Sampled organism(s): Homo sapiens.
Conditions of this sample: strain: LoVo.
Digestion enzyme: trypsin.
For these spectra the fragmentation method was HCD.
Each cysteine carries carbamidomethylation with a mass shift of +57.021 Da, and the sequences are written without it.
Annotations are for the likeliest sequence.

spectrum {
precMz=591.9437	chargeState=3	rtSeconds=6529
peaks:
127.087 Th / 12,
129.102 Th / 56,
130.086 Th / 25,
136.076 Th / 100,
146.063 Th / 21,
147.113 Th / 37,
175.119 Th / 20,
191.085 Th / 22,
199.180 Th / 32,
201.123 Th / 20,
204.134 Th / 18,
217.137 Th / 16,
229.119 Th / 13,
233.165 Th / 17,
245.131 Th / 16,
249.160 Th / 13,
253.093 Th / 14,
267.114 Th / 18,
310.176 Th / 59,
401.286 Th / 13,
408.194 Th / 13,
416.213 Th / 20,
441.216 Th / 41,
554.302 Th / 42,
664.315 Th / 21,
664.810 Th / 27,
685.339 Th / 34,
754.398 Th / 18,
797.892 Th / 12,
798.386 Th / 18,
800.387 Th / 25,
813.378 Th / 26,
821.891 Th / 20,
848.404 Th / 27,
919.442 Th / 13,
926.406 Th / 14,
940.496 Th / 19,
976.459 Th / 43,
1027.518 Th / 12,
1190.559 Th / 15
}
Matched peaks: y(1) +K = 147.113, y(2) +Y = 310.176, y(3) +M = 441.216, y(4) +L = 554.302, y(5) +M = 685.339, y(6) +Y = 848.404, y(7) +A = 919.442, y(8) +G = 976.459, y(10) +DV = 1190.559, y(11)²⁺ +H = 664.315, y(14)²⁺ +SGK = 800.387, y(1)-H2O = 129.102, y(1)-NH3 = 130.086, internal ML-CO = 217.137, internal ML = 245.131, internal HD = 253.093, internal YML = 408.194, imm Y = 136.076
Peptide matches:
#1 [Carbamyl]-MSGKHDVGAYMLMYK | 99%
Elemental formula: C77H120N20O22S3
Calculated monoisotopic mass: 1772.8048 Da
Precursor error: +2.5 ppm
Backbone bonds with an ion: 11 of 14
Taxon: Homo sapiens
Precursor neutral mass: 1772.809 Da